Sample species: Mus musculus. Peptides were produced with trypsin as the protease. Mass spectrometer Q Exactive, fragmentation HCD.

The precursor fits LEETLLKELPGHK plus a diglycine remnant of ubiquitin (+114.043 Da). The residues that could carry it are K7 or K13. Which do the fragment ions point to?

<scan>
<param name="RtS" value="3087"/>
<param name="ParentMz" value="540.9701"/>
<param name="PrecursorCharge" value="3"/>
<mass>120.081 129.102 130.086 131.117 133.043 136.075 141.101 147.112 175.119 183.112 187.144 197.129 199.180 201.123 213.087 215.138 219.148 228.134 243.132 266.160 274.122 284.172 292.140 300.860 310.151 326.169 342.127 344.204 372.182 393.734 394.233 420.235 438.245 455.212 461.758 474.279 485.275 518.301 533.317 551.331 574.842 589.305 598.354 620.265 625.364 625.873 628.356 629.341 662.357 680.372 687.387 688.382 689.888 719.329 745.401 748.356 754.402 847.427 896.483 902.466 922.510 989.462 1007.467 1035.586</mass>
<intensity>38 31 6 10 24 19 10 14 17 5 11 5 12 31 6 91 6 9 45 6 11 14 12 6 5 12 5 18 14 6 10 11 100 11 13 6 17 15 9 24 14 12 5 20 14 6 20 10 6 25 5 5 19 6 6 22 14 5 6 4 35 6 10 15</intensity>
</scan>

The ion evidence from y4+ at 438.245, y5+ at 551.331 and y6+ at 680.372 matches a modified K7 and not a modification on K13. With the modification at K7, the peptide reads LEETLLK[GG]ELPGHK.

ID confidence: 99%
Assignments: [(147.112, "y1+"), (284.172, "y2+"), (438.245, "y4+"), (551.331, "y5+"), (680.372, "y6+"), (922.510, "y7+"), (461.758, "y7++"), (1035.586, "y8+"), (518.301, "y8++"), (574.842, "y9++"), (625.364, "y10++"), (689.888, "y11++"), (754.402, "y12++"), (243.132, "b2+"), (372.182, "b3+"), (129.102, "y1-H2O+"), (130.086, "y1-NH3+"), (266.160, "y2-H2O+"), (420.235, "y4-H2O+"), (662.357, "y6-H2O+"), (745.401, "y12-H2O++"), (455.212, "b4-H2O+"), (215.138, "a2+"), (292.140, "internal PGH"), (485.275, "internal LK[GG]E"), (598.354, "internal LLK[GG]E")]